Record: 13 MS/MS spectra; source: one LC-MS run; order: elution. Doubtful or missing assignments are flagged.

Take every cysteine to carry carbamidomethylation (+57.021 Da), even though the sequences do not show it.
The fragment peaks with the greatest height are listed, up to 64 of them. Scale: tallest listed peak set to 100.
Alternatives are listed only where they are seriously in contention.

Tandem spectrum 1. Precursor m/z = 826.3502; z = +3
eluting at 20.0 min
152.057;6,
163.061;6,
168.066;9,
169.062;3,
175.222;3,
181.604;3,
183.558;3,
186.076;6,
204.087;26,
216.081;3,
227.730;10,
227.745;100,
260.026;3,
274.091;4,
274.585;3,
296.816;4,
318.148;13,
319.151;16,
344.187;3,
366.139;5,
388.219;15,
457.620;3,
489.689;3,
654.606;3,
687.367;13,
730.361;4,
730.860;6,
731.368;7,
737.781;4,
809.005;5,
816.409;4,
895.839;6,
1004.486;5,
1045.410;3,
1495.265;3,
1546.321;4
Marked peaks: 388.219 y4, 687.367 y7, 344.187 y7^2, 816.409 y8, 1004.486 y10, 895.839 b17^2, 1045.410 b20^2, 169.062 b2-H2O
Peptide matches:
  EGDDVSHTSQGCAESTEPTTPSGK (low)

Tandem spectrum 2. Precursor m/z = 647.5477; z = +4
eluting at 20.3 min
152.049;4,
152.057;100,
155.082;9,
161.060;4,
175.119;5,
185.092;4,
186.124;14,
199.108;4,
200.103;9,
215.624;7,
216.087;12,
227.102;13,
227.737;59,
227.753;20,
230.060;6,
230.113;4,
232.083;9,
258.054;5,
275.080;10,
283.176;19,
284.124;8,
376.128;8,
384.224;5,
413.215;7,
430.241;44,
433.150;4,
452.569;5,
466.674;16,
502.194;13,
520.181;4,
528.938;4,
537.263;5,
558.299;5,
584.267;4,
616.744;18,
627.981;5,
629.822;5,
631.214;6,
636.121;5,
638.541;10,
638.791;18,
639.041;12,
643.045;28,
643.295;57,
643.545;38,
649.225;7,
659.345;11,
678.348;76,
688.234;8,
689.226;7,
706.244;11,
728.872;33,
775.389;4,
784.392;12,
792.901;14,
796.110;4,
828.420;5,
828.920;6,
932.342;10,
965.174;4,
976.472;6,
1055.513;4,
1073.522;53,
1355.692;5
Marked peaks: 175.119 y1, 430.241 y4, 215.624 y4^2, 558.299 y5, 659.345 y6, 976.472 y9, 1073.522 y10, 537.263 y10^2, 629.822 y12^2, 1355.692 y13, 678.348 y13^2, 452.569 y13^3, 728.872 y14^2, 792.901 y15^2, 528.938 y15^3, 828.420 y16^2, 627.981 y18^3, 275.080 b2, 376.128 b3, 433.150 b4, 520.181 b5, 649.225 b6, 706.244 b7, 932.342 b9, 413.215 y4-NH3, 1055.513 y10-H2O, 784.392 y15-NH3^2, 258.054 b2-NH3, 631.214 b6-H2O, 688.234 b7-H2O, 689.226 b7-NH3, 643.045 parent-H2O^4, 643.295 parent-NH3^4, 155.082 int(GP), 185.092 int(PS), 186.124 int(GK), 199.108 int(TP), 200.103 int(AQ), 227.102 int(PE), 230.113 int(QT), 283.176 int(PGK), 284.124 int(EGP), 384.224 int(TPGK), 643.545 parent-NH3^4 isotope, 828.920 y16^2 isotope
Peptide matches:
  CNTGSEGPEAQTPGKPSTETQPGTR (high)

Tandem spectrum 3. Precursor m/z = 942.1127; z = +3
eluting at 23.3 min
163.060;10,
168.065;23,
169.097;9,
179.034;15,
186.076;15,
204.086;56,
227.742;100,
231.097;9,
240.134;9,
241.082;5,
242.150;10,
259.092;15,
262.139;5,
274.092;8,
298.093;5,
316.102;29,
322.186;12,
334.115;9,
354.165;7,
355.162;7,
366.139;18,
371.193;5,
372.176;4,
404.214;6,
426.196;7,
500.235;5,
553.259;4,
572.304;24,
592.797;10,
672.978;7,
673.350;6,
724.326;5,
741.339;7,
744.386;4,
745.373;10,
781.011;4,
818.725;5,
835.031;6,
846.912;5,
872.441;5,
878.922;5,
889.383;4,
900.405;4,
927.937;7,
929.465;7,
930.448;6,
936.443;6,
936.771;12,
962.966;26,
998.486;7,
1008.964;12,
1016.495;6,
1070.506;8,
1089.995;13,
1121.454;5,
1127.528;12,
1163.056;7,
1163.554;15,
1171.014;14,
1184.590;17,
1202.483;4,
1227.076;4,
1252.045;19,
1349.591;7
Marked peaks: 262.139 y2, 404.214 y4, 572.304 y6, 673.350 y7, 744.386 y8, 872.441 y10, 929.465 y11, 1016.495 y12, 1184.590 y14, 592.797 y14^2, 878.922 y19^2, 962.966 y21^2, 998.486 y22^2, 1070.506 y24^2, 1127.528 y25^2, 1163.056 y26^2, 1227.076 y27^2, 259.092 b2, 372.176 b3, 500.235 b4, 900.405 b9, 241.082 b2-H2O, 354.165 b3-H2O, 553.259 b5-H2O, 724.326 b7-H2O, 231.097 a2, 936.443 parent-NH3^3, 240.134 int(APA), 355.162 int(PAAD), 371.193 int(ELQ), 426.196 int(PAAAD), 936.771 parent-NH3^3 isotope, 1163.554 y26^2 isotope
Peptide matches:
  EELQANGSAPAADKEEPASGGAATPAAADK (high)

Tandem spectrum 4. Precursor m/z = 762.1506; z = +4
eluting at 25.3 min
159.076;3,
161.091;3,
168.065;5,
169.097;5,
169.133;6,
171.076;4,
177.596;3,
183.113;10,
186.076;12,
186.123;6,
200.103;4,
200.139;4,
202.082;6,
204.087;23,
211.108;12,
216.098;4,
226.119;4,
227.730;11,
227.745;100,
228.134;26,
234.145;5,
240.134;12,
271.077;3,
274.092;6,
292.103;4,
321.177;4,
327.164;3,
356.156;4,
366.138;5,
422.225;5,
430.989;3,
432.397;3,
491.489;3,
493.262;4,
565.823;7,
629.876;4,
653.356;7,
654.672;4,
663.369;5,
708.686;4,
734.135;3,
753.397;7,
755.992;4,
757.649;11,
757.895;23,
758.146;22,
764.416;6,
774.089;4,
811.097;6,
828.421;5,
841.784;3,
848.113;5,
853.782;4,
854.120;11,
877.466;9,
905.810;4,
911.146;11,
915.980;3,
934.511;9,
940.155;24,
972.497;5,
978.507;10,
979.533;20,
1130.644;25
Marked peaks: 234.145 y2, 321.177 y3, 161.091 y3^2, 422.225 y4, 493.262 y5, 663.369 y7, 764.416 y8, 1130.644 y12, 565.823 y12^2, 629.876 y13^2, 979.533 y21^2, 653.356 y21^3, 811.097 y26^3, 853.782 y27^3, 877.466 y28^3, 911.146 y29^3, 940.155 y30^3, 228.134 b2, 211.108 b2-NH3, 200.139 a2, 757.649 parent-H2O^4, 757.895 parent-NH3^4, 159.076 int(AS), 169.097 int(PA), 186.123 int(GK), 200.103 int(AQ), 202.082 int(NS), 216.098 int(SQ), 240.134 int(PAA), 327.164 int(PAAS), 758.146 parent-NH3^4 isotope, 854.120 y27^3 isotope
Peptide matches:
  LNSTAQNSSGKPAASSASQKPVGLTGLATSSK (fairly high)

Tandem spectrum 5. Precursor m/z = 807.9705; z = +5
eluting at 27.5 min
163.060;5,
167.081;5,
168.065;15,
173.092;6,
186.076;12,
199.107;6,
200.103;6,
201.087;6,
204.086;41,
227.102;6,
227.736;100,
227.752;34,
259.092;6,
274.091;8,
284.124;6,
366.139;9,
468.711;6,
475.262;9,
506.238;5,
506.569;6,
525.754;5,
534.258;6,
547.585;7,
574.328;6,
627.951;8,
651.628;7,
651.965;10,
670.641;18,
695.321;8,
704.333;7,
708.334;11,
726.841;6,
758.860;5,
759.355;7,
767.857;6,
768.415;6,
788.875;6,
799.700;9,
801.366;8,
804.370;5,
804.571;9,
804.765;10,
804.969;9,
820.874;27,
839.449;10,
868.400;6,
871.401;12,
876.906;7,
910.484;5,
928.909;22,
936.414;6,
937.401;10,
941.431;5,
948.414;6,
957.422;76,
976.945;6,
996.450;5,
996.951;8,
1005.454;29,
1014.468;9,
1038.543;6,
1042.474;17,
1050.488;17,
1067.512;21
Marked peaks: 475.262 y4, 574.328 y5, 768.415 y7, 839.449 y8, 910.484 y9, 1038.543 y10, 820.874 y15^2, 547.585 y15^3, 871.401 y16^2, 928.909 y17^2, 957.422 y18^2, 1042.474 y20^2, 695.321 y20^3, 200.103 b2, 1067.512 b10, 534.258 b10^2, 876.906 b17^2, 941.431 b18^2, 976.945 b19^2, 1005.454 b20^2, 788.875 y15-CH4SO^2, 948.414 y18-H2O^2, 284.124 b3-NH3, 936.414 b9-H2O, 937.401 b9-NH3, 468.711 b9-H2O^2, 1050.488 b10-NH3, 767.857 b15-H2O^2, 996.450 b20-H2O^2, 996.951 b20-NH3^2, 804.370 parent-H2O^5, 804.571 parent-NH3^5, 173.092 int(AT), 199.107 int(TP), 201.087 int(AE), 227.102 int(PE), 259.092 int(EE), 804.765 parent-NH3^5 isotope, 804.969 parent-NH3^5 2nd isotope
Peptide matches:
  QATAQSHTEIPEGTTAEEAGIGDTPNM(ox)EDQAAGHVTQAR (fairly high)

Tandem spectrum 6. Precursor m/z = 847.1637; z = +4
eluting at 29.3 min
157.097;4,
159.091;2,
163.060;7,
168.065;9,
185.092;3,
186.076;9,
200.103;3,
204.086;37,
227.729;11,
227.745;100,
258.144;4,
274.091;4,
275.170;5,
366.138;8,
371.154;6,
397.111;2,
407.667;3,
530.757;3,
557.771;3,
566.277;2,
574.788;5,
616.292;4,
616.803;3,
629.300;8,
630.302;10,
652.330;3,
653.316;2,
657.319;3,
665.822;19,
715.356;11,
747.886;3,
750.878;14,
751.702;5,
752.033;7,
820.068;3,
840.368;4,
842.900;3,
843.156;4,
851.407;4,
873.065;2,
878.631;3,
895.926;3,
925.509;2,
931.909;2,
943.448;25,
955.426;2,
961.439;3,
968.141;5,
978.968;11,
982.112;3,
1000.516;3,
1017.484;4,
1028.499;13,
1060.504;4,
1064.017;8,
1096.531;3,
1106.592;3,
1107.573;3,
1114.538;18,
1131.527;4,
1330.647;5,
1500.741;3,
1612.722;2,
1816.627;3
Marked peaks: 275.170 y2, 1017.484 y10, 1114.538 y11, 557.771 y11^2, 851.407 y16^2, 943.448 y18^2, 629.300 y18^3, 978.968 y19^2, 1028.499 y20^2, 1064.017 y21^2, 157.097 b2, 1060.504 b10, 530.757 b10^2, 566.277 b11^2, 630.302 b12^2, 1330.647 b13, 665.822 b13^2, 715.356 b14^2, 1500.741 b15, 750.878 b15^2, 258.144 y2-NH3, 1096.531 y11-H2O, 616.292 b6-H2O, 842.900 parent-NH3^4, 185.092 int(PS), 200.103 int(AQ), 371.154 int(PSGE), 159.091 imm. W, 843.156 parent-NH3^4 isotope
Peptide matches:
  VGSSM(ox)RPSLEAQAVAPSGEWSKPPSGSAVEDQK (fairly high)

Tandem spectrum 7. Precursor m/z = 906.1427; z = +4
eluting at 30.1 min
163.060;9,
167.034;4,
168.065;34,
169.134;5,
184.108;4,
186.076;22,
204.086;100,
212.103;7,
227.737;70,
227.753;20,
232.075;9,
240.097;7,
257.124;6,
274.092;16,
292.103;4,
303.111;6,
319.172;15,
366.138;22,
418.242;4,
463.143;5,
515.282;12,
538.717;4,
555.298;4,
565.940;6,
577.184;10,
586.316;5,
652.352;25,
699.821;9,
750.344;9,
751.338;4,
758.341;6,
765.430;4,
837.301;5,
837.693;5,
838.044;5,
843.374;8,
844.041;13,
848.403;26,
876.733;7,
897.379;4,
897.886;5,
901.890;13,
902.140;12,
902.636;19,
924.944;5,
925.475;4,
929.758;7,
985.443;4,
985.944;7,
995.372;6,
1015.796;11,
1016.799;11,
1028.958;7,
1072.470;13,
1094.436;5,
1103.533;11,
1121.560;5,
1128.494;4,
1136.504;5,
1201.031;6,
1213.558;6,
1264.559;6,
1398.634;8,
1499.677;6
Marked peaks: 319.172 y3, 418.242 y4, 555.298 y5, 652.352 y6, 765.430 y7, 925.475 y8, 1213.558 y10, 1398.634 y12, 699.821 y12^2, 1499.677 y13, 750.344 y13^2, 848.403 y15^2, 565.940 y15^3, 985.443 y17^2, 1028.958 y18^2, 1072.470 y19^2, 1136.504 y20^2, 1264.559 y22^2, 843.374 y22^3, 1015.796 y27^3, 232.075 b2, 303.111 b3, 463.143 b4, 577.184 b5, 837.301 b7, 995.372 b9, 1094.436 b10, 901.890 parent-NH3^4, 902.140 parent-NH3^4 isotope, 985.944 y17^2 isotope
Peptide matches:
  ACACNPYGTVQQQSSCNPVTGQCQCLPHVSGR (high)

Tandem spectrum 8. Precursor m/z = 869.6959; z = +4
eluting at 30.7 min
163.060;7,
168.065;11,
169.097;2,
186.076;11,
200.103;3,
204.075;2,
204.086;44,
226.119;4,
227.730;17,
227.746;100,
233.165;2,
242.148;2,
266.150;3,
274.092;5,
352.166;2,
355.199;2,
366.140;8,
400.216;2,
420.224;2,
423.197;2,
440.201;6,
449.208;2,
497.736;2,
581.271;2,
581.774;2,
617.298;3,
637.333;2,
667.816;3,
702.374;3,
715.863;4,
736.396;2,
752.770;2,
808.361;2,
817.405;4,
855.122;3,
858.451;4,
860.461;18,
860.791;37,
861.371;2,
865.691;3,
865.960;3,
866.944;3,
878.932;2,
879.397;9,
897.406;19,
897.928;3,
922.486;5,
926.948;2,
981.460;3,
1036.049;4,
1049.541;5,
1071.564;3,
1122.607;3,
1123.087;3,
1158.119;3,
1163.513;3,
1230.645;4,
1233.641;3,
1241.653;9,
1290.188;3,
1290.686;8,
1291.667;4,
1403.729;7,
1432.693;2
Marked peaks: 1049.541 y8, 1403.729 y11, 702.374 y11^2, 865.960 y14^2, 922.486 y15^2, 1036.049 y17^2, 1071.564 y18^2, 1241.653 y22^2, 1290.188 y23^2, 860.461 y23^3, 423.197 b6, 581.271 b8, 897.406 b12, 808.361 b11-H2O, 879.397 b12-H2O, 266.150 int(APP), 355.199 int(PEK), 400.216 int(TAQV), 860.791 y23^3 isotope, 1290.686 y23^2 isotope
Peptide matches:
  GPGPGGSAASSAPPAATAQVLQAQPEKPQHYTYLK (fairly high)

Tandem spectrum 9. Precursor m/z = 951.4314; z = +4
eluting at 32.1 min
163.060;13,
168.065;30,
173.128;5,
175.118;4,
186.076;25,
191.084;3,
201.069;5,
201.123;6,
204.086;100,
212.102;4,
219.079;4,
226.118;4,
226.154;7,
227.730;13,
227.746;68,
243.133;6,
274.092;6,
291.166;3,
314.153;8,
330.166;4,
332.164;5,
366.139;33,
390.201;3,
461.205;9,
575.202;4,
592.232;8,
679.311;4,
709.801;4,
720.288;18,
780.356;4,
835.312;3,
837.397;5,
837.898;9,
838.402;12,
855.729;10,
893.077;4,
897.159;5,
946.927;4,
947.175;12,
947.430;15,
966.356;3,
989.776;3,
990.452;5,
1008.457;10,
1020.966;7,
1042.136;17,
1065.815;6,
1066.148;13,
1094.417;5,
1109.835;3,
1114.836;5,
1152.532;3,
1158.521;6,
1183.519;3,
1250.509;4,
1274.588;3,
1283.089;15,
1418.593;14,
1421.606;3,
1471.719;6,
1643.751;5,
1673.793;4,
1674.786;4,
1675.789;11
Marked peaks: 175.118 y1, 592.232 y4, 720.288 y5, 835.312 y6, 966.356 y7, 1094.417 y8, 1250.509 y10, 1418.593 y12, 709.801 y12^2, 1643.751 y14, 1283.089 y24^2, 855.729 y24^3, 1008.457 y29^3, 1042.136 y30^3, 1065.815 y31^3, 1114.836 y32^3, 219.079 b2, 332.164 b3, 461.205 b4, 679.311 b6, 780.356 b7, 575.202 y4-NH3, 201.069 b2-H2O, 314.153 b3-H2O, 191.084 a2, 946.927 parent-H2O^4, 947.175 parent-NH3^4, 226.118 int(PAG), 330.166 int(SLE), 390.201 int(LEF), 947.430 parent-NH3^4 isotope, 1066.148 y31^3 isotope
Peptide matches:
  MSLEFATGDGTQPNGGLSHTGTPKPAGVQMDQPCCR (fairly high)

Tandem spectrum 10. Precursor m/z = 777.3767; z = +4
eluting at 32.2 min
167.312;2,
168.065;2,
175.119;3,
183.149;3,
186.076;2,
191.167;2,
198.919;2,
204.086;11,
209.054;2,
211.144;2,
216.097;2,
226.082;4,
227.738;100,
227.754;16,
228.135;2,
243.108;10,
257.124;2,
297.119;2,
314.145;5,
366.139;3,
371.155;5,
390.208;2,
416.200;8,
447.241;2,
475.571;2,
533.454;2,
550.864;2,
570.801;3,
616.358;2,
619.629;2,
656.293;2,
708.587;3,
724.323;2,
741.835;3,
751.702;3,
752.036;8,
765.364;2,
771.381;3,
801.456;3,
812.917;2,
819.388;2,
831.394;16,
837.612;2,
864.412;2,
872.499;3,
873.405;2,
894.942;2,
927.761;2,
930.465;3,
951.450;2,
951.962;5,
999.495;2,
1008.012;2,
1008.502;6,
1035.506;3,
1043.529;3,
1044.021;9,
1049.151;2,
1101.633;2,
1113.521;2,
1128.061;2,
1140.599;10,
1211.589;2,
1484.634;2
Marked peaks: 175.119 y1, 390.208 y3, 831.394 y7, 416.200 y7^2, 930.465 y8, 1140.599 y10, 570.801 y10^2, 812.917 y14^2, 1128.061 y21^2, 371.155 b4, 724.323 b7
Peptide matches:
  DSPAPQQQTNMGGGIVEQQPIVPTQDSQR (fairly high)

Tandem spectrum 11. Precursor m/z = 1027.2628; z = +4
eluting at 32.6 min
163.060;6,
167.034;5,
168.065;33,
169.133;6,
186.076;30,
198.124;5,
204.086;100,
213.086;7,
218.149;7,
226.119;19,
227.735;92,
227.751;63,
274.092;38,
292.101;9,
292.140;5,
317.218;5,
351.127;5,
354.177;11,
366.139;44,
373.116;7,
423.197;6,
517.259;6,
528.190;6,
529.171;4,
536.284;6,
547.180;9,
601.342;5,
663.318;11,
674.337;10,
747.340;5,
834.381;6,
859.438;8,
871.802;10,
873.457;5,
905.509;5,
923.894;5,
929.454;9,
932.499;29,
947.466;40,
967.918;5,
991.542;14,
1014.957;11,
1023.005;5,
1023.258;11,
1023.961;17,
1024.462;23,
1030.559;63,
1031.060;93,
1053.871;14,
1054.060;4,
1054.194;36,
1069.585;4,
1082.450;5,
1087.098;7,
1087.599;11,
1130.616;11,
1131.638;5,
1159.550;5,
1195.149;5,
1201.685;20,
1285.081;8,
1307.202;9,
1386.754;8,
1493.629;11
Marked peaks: 218.149 y2, 317.218 y3, 991.542 y10, 1201.685 y12, 601.342 y12^2, 1386.754 y14, 932.499 y19^2, 1030.559 y21^2, 1087.098 y22^2, 1130.616 y23^2, 1307.202 y26^2, 871.802 y26^3, 1053.871 y31^3, 517.259 b5, 834.381 b8, 947.466 b9, 1159.550 b11, 1493.629 b14, 1023.961 b19^2, 1087.599 y11-NH3, 929.454 b9-H2O, 1014.957 b19-H2O^2, 1023.005 parent-NH3^4, 292.140 int(PGH), 354.177 int(PQQ), 373.116 int(PDC), 547.180 int(PDCSS), 1023.258 parent-NH3^4 isotope, 1024.462 b19^2 isotope, 1031.060 y21^2 isotope
Peptide matches:
  SSVKDETSLPDCSSPQQSIPVPGHSVGQPISTGSQTLVAK (fairly high)

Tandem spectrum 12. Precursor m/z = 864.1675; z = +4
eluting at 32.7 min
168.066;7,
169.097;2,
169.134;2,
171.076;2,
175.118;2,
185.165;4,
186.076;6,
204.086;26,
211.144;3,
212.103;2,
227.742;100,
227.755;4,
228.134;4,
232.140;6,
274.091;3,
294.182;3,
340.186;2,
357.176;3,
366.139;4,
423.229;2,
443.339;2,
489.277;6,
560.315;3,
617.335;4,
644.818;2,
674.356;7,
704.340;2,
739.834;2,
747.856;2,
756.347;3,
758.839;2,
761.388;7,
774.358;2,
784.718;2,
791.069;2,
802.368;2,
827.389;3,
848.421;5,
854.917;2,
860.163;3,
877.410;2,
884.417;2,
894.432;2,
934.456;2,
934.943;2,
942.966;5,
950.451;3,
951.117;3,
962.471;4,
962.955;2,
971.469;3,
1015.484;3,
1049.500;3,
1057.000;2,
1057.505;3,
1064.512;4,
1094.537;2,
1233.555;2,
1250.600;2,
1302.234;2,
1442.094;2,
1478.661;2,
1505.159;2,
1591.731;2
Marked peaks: 175.118 y1, 232.140 y2, 489.277 y5, 560.315 y6, 617.335 y7, 674.356 y8, 761.388 y9, 848.421 y10, 962.471 y11, 1049.500 y12, 1478.661 y17, 739.834 y17^2, 1591.731 y18, 894.432 y20^2, 942.966 y21^2, 971.469 y22^2, 228.134 b3, 357.176 b4, 756.347 b8, 827.389 b9, 884.417 b10, 1094.537 b12, 1233.555 y14-NH3, 934.456 y21-NH3^2, 962.955 y22-NH3^2, 1057.000 y24-NH3^2, 294.182 int(PPV), 340.186 int(PLE), 1057.505 y24-NH3^2 isotope
Peptide matches:
  GAVESPSQAGPLETTSGPPVLGGNSNSNSSGGAGTVGR (high)

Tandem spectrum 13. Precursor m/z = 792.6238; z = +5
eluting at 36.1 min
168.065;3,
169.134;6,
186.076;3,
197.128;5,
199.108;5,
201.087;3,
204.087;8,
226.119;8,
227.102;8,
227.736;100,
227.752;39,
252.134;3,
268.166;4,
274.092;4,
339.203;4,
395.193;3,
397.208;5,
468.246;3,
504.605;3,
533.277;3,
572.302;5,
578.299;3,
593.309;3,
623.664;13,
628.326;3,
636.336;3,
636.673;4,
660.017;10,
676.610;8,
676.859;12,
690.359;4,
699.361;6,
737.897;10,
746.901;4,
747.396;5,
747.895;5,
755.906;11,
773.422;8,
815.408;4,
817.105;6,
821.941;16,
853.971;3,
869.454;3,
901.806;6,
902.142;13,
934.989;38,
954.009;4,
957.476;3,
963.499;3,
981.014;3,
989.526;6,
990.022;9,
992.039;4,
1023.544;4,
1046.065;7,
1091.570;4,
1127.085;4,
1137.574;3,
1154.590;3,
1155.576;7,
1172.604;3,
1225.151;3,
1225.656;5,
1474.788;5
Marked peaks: 572.302 y5, 1023.544 y10, 1474.788 y14, 737.897 y14^2, 773.422 y15^2, 821.941 y16^2, 934.989 y18^2, 623.664 y18^3, 1091.570 y21^2, 1127.085 y22^2, 1225.151 y24^2, 817.105 y24^3, 226.119 b2, 1172.604 b12, 699.361 b14^2, 755.906 b15^2, 853.971 b17^2, 954.009 b19^2, 989.526 b20^2, 1046.065 b21^2, 815.408 b8-NH3, 1154.590 b12-H2O, 1155.576 b12-NH3, 578.299 b12-NH3^2, 690.359 b14-H2O^2, 746.901 b15-H2O^2, 747.396 b15-NH3^2, 981.014 b20-NH3^2, 268.166 int(PVA), 339.203 int(PQL), 395.193 int(PEPA), 397.208 int(PVAE), 468.246 int(LPEQ), 636.336 int(PPKEPS), 747.895 b15-NH3^2 isotope, 990.022 b20^2 isotope, 1225.656 y24^2 isotope
Peptide matches:
  QPTLHGPTPATAPQLPVAEALPEPAPPKEPSGPLPEQAK (fairly high)

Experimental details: enzyme=trypsin. Precursor fragmentation: HCD.